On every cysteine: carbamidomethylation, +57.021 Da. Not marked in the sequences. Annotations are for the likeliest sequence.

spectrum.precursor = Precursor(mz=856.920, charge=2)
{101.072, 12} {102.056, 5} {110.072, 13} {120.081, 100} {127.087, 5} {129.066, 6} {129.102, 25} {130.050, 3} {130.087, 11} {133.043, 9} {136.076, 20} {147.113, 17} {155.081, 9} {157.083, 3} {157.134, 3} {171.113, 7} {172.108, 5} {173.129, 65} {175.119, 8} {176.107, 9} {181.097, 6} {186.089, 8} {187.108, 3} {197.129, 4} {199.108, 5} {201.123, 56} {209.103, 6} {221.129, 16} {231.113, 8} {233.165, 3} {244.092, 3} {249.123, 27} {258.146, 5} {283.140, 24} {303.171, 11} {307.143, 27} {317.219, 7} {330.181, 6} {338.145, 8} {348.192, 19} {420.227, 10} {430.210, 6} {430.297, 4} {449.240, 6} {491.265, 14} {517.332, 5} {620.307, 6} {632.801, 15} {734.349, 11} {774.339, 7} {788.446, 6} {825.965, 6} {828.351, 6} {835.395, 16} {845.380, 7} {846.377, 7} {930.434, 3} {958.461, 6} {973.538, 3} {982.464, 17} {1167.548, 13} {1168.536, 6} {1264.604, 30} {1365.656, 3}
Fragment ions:
ion	m/z
immonium Q	101.072
immonium E	102.056
immonium F	120.081
internal PG-CO	127.087
y1-H2O	129.102
y1-NH3	130.087
immonium C(cam)	133.043
y1	147.113
internal PG	155.081
internal TP-CO	171.113
a2	173.129
internal TP-H2O	181.097
internal GQ	186.089
internal TP	199.108
b2	201.123
internal FT-CO	221.129
internal FT-H2O	231.113
internal NE	244.092
internal FT	249.123
internal PGQ	283.140
y2	307.143
b3-H2O	330.181
b3	348.192
y3	420.227
internal PGQF	430.210
b4	449.240
y4	491.265
y5	620.307
y11 2+	632.801
y6	734.349
y7	835.395
y8	982.464
y10	1167.548
y11	1264.604
y12	1365.656
Best match: SLFTPGQFTNEALCK
Conf.: almost certain, 99%
Close rivals: none in contention
Share of listed intensity explained: 77%
Cleavages seen: 12 of 14
Source protein: Nuclear pore complex protein Nup160 (NUP160, Q12769)
Residues: 460-474
Protein's organism: Homo sapiens
Precursor neutral mass: 1711.825 Da
Order taken from the database: S1-L2, G6-Q7

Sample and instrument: The sample was sourced from Homo sapiens. Sample details: material: peripheral blood mononuclear cells; treatment: inflammatory stimulation plus dexamethasone; extract: nuclear proteins; method: Q Exactive LC-MS/MS. The method of fragmentation was HCD.